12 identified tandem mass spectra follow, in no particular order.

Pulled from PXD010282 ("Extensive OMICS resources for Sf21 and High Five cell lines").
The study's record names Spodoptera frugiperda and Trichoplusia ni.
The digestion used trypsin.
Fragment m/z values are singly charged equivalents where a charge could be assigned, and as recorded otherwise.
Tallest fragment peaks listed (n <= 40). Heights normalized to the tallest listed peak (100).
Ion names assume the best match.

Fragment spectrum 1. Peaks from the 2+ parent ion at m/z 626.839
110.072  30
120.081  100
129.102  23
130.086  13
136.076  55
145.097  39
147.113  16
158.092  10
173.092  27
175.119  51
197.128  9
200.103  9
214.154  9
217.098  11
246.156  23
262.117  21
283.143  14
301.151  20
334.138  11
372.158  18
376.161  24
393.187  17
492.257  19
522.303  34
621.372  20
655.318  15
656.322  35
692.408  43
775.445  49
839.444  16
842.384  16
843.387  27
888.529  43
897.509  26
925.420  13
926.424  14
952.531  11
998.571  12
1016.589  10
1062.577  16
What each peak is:
| m/z | ion |
|---|---|
| 136.076 | imm(Y) |
| 145.097 | a2 |
| 158.092 | y1-NH3 |
| 173.092 | b2 |
| 175.119 | y1 |
| 246.156 | y2 |
| 283.143 | b3-H2O |
| 301.151 | b3 |
| 522.303 | y4 |
| 621.372 | y5 |
| 692.408 | y6 |
| 775.445 | y7-CH4SO |
| 839.444 | y7 |
| 888.529 | y8-CH4SO |
| 952.531 | y8 |
| 1016.589 | y9-CH4SO |
First choice: TAQLM(ox)AVYIAR (very high, 99%)
Mods: oxidation on M5 | Chemical formula: C55H93N15O16S | Matched intensity: 48%

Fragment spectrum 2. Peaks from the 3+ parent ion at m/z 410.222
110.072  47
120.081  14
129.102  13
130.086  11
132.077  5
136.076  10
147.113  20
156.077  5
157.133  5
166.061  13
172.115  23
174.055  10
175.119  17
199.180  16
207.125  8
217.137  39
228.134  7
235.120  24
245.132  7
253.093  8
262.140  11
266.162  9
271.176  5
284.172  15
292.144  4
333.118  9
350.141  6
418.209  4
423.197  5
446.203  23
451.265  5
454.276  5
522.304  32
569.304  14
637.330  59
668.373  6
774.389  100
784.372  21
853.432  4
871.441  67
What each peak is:
| m/z | ion |
|---|---|
| 110.072 | imm(H) |
| 136.076 | imm(Y) |
| 175.119 | y1 |
| 207.125 | int PH-CO |
| 217.137 | a2 |
| 235.120 | int PH |
| 245.132 | b2 |
| 253.093 | int HD |
| 271.176 | y2-NH3 |
| 451.265 | y3 |
| 522.304 | y4 |
| 637.330 | y5 |
| 774.389 | y6 |
| 853.432 | y7-H2O |
| 871.441 | y7 |
First choice: MLIPHDAYIR (very high, 99%)
Mods: none | Chemical formula: C56H89N15O14S | Matched intensity: 61%

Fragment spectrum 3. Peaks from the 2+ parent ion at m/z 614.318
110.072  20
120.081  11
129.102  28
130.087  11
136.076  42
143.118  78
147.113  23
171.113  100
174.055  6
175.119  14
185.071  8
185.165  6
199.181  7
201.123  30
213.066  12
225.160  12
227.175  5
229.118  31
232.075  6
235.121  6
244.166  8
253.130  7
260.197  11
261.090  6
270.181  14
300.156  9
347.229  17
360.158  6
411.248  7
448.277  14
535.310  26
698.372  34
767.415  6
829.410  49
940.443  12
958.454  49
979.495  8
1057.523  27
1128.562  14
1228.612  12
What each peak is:
| m/z | ion |
|---|---|
| 129.102 | y1-H2O |
| 130.087 | y1-NH3 |
| 136.076 | imm(Y) |
| 143.118 | a2 |
| 147.113 | y1 |
| 171.113 | b2 |
| 201.123 | int SL |
| 229.118 | int VE |
| 260.197 | y2 |
| 261.090 | int EM |
| 270.181 | b3 |
| 300.156 | int AVE |
| 347.229 | y3 |
| 360.158 | int VEM |
| 448.277 | y4 |
| 535.310 | y5 |
| 698.372 | y6 |
| 829.410 | y7 |
| 940.443 | y8-H2O |
| 958.454 | y8 |
| 1057.523 | y9 |
| 1128.562 | y10 |
First choice: VAVEMYSTSLK (very high, 99%)
Mods: none | Chemical formula: C54H90N12O18S | Matched intensity: 80%

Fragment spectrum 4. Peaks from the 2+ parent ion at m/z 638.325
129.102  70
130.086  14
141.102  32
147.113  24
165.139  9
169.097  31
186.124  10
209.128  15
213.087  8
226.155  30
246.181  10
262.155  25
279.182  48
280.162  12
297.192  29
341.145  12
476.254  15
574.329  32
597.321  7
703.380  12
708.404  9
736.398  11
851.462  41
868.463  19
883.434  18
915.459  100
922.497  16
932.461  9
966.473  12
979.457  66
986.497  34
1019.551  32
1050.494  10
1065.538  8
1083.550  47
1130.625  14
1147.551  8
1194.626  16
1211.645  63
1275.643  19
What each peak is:
| m/z | ion |
|---|---|
| 129.102 | y1-H2O |
| 130.086 | y1-NH3 |
| 147.113 | y1 |
| 209.128 | b2-NH3 |
| 226.155 | b2 |
| 246.181 | y2 |
| 279.182 | b3-H2O |
| 280.162 | b3-NH3 |
| 297.192 | b3 |
| 341.145 | int PDQ |
| 476.254 | y4-CH4SO |
| 703.380 | y6-CH4SO |
| 708.404 | a7 |
| 736.398 | b7 |
| 883.434 | b8 |
| 915.459 | y8-CH4SO |
| 966.473 | b9-CH4SO |
| 979.457 | y8 |
| 986.497 | y9-CH4SO |
| 1050.494 | y9 |
| 1065.538 | b10-CH4SO |
| 1083.550 | y10-CH4SO |
| 1147.551 | y10 |
| 1275.643 | precursor |
First choice: KPAPDQVM(ox)M(ox)VK (very high, 99%)
Mods: oxidation on M8 and oxidation on M9 | Chemical formula: C54H94N14O17S2 | Matched intensity: 63%

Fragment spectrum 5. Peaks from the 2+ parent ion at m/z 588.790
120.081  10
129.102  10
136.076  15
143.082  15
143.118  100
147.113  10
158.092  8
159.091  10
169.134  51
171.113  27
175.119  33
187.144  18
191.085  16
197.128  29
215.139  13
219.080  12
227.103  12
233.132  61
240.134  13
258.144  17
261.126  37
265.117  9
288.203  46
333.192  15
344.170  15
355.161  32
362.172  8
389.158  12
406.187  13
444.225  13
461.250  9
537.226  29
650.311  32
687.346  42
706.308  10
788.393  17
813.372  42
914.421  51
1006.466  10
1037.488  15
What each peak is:
| m/z | ion |
|---|---|
| 129.102 | y1-H2O |
| 143.118 | a2 |
| 147.113 | y1 |
| 159.091 | imm(W) |
| 171.113 | b2 |
| 240.134 | b3-H2O |
| 258.144 | b3 |
| 333.192 | y2 |
| 355.161 | int PEQ |
| 444.225 | y3-NH3 |
| 461.250 | y3 |
| 687.346 | y5 |
| 788.393 | y6 |
| 1006.466 | y8 |
First choice: GISMTPEQWK (very high, 99%)
Mods: none | Chemical formula: C52H81N13O16S | Matched intensity: 35% | Species: Spodoptera frugiperda

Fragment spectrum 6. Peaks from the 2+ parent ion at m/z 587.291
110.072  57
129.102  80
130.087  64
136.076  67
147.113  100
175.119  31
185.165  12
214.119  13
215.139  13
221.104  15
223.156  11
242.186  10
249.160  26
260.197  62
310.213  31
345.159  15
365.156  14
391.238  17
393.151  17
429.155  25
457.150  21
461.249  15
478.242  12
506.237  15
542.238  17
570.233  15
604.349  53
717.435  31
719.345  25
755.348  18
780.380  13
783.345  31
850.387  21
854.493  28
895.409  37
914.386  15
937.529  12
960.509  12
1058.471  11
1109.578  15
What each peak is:
| m/z | ion |
|---|---|
| 110.072 | imm(H) |
| 129.102 | y1-H2O |
| 130.087 | y1-NH3 |
| 147.113 | y1 |
| 214.119 | int GGV |
| 242.186 | y2-H2O |
| 260.197 | y2 |
| 345.159 | int GGVM |
| 391.238 | y3 |
| 393.151 | b4-CH4SO |
| 429.155 | a4 |
| 457.150 | b4 |
| 506.237 | b5-CH4SO |
| 542.238 | a5 |
| 570.233 | b5 |
| 604.349 | y6 |
| 717.435 | y7 |
| 719.345 | b8-CH4SO |
| 755.348 | a8 |
| 783.345 | b8 |
| 850.387 | b9-CH4SO |
| 854.493 | y8 |
| 914.386 | b9 |
| 937.529 | y9-CH4SO |
First choice: GDM(ox)HIGGVMLK (very high, 99%)
Mods: oxidation on M3 | Chemical formula: C49H84N14O15S2 | Matched intensity: 70% | Species: Trichoplusia ni

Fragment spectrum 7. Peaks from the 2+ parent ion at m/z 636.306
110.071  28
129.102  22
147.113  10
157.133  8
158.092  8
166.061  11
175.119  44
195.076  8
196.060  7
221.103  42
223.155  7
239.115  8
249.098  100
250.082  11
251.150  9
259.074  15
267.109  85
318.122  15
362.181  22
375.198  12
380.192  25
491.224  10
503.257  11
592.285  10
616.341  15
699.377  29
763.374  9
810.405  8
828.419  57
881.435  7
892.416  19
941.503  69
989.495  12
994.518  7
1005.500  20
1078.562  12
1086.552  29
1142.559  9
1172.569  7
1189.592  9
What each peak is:
| m/z | ion |
|---|---|
| 110.071 | imm(H) |
| 158.092 | y1-NH3 |
| 175.119 | y1 |
| 223.155 | int HL-CO |
| 239.115 | a2 |
| 249.098 | b2-H2O |
| 251.150 | int HL |
| 267.109 | b2 |
| 362.181 | b3-H2O |
| 375.198 | y3 |
| 380.192 | b3 |
| 491.224 | b4-H2O |
| 503.257 | y4 |
| 616.341 | y5 |
| 699.377 | y6-CH4SO |
| 763.374 | y6 |
| 828.419 | y7-CH4SO |
| 892.416 | y7 |
| 941.503 | y8-CH4SO |
| 1005.500 | y8 |
| 1078.562 | y9-CH4SO |
| 1142.559 | y9 |
First choice: EHLEM(ox)LQAER (very high, 99%)
Mods: oxidation on M5 | Chemical formula: C52H86N16O19S | Matched intensity: 72%

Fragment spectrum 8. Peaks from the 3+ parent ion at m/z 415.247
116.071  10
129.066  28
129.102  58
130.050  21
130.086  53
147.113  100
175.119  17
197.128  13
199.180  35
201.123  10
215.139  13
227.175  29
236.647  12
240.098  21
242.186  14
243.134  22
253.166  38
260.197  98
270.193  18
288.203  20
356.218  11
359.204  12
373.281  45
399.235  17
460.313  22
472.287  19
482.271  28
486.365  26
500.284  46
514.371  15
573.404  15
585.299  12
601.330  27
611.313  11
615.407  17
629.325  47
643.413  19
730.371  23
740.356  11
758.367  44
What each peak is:
| m/z | ion |
|---|---|
| 129.102 | y1-H2O |
| 130.086 | y1-NH3 |
| 147.113 | y1 |
| 199.180 | int LL-CO |
| 215.139 | int EL-CO |
| 227.175 | int LL |
| 242.186 | y2-H2O |
| 243.134 | int EL |
| 253.166 | b2-NH3 |
| 260.197 | y2 |
| 270.193 | b2 |
| 356.218 | int ELL |
| 373.281 | y3 |
| 399.235 | b3 |
| 472.287 | a4 |
| 482.271 | b4-H2O |
| 486.365 | y4 |
| 500.284 | b4 |
| 601.330 | a5 |
| 611.313 | b5-H2O |
| 615.407 | y5 |
| 629.325 | b5 |
| 730.371 | a6 |
| 740.356 | b6-H2O |
| 758.367 | b6 |
First choice: LRETEELLLK (very high, 99%)
Mods: none | Chemical formula: C55H98N14O18 | Matched intensity: 78%

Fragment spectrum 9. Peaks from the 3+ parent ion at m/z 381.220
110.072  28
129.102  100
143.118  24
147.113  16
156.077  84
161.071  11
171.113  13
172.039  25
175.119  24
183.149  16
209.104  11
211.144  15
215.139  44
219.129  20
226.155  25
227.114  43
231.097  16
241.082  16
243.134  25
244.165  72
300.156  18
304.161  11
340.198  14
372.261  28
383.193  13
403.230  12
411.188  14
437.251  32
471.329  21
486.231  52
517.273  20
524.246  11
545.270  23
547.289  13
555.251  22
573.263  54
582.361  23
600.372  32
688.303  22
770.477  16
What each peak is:
| m/z | ion |
|---|---|
| 129.102 | y1-H2O |
| 147.113 | y1 |
| 215.139 | a2 |
| 226.155 | y2-H2O |
| 243.134 | b2 |
| 244.165 | y2 |
| 300.156 | int EGL |
| 372.261 | y3 |
| 411.188 | b4-H2O |
| 471.329 | y4 |
| 582.361 | y5-H2O |
| 600.372 | y5 |
| 770.477 | y7 |
First choice: LEEGLEVKPK (very high, 99%)
Mods: none | Chemical formula: C51H88N12O17 | Matched intensity: 40%

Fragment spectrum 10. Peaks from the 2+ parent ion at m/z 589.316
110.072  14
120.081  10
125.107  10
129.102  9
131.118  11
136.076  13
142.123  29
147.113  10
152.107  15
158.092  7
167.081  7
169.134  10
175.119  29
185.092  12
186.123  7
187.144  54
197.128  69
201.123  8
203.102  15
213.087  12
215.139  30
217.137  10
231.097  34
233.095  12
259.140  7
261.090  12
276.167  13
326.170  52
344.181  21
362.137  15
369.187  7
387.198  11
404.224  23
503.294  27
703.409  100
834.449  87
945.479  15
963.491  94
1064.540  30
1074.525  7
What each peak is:
| m/z | ion |
|---|---|
| 158.092 | y1-NH3 |
| 175.119 | y1 |
| 187.144 | a2 |
| 197.128 | b2-H2O |
| 201.123 | int LS |
| 203.102 | int TE-CO |
| 213.087 | int TE-H2O |
| 215.139 | b2 |
| 231.097 | int TE |
| 233.095 | int EM-CO |
| 259.140 | y2-NH3 |
| 261.090 | int EM |
| 276.167 | y2 |
| 326.170 | b3-H2O |
| 344.181 | b3 |
| 362.137 | int TEM |
| 387.198 | y3-NH3 |
| 404.224 | y3 |
| 503.294 | y4 |
| 703.409 | y6 |
| 834.449 | y7 |
| 945.479 | y8-H2O |
| 963.491 | y8 |
| 1064.540 | y9 |
First choice: LTEMLSVQTR (very high, 99%)
Mods: none | Chemical formula: C49H88N14O17S | Matched intensity: 81%

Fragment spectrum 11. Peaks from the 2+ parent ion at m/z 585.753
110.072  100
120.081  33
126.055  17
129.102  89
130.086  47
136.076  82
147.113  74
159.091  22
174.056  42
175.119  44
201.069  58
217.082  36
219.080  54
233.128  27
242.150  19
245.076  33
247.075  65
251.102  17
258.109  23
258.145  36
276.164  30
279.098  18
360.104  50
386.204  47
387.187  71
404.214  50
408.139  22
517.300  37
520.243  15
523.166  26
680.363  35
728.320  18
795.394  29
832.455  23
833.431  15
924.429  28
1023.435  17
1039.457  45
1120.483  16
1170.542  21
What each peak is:
| m/z | ion |
|---|---|
| 129.102 | y1-H2O |
| 130.086 | y1-NH3 |
| 136.076 | imm(Y) |
| 147.113 | y1 |
| 217.082 | int DE-CO |
| 219.080 | a2 |
| 242.150 | int IQ |
| 245.076 | int DE |
| 247.075 | b2 |
| 251.102 | int DY-CO |
| 258.109 | int QE |
| 258.145 | y2-H2O |
| 279.098 | int DY |
| 360.104 | int DED |
| 386.204 | y3-H2O |
| 387.187 | y3-NH3 |
| 404.214 | y3 |
| 408.139 | int EDY |
| 517.300 | y4 |
| 520.243 | int DYIQ |
| 523.166 | int DEDY |
| 680.363 | y5 |
| 795.394 | y6 |
| 924.429 | y7 |
| 1039.457 | y8 |
First choice: MDEDYIQEK (very high, 99%)
Mods: none | Chemical formula: C49H75N11O20S | Matched intensity: 68% | Species: Spodoptera frugiperda

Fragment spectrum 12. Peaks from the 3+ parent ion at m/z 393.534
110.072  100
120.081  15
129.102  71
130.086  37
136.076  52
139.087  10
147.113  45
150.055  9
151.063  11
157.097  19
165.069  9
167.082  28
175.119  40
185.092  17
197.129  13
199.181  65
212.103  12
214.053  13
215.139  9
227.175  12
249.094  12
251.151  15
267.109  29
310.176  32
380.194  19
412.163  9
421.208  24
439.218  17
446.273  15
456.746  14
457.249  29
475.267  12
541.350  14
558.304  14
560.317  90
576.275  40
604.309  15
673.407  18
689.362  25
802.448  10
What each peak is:
| m/z | ion |
|---|---|
| 110.072 | imm(H) |
| 129.102 | y1-H2O |
| 130.086 | y1-NH3 |
| 136.076 | imm(Y) |
| 147.113 | y1 |
| 185.092 | b2-CH4SO |
| 199.181 | int LL-CO |
| 227.175 | int LL |
| 249.094 | b2 |
| 251.151 | int LH |
| 267.109 | int HE |
| 310.176 | y2 |
| 380.194 | int LHE |
| 421.208 | y3-H2O |
| 439.218 | y3 |
| 456.746 | y7-H2O^2+ |
| 576.275 | y4 |
| 689.362 | y5 |
| 802.448 | y6 |
First choice: TM(ox)QLLHEYK (very high, 99%)
Mods: oxidation on M2 | Chemical formula: C52H83N13O16S | Matched intensity: 61%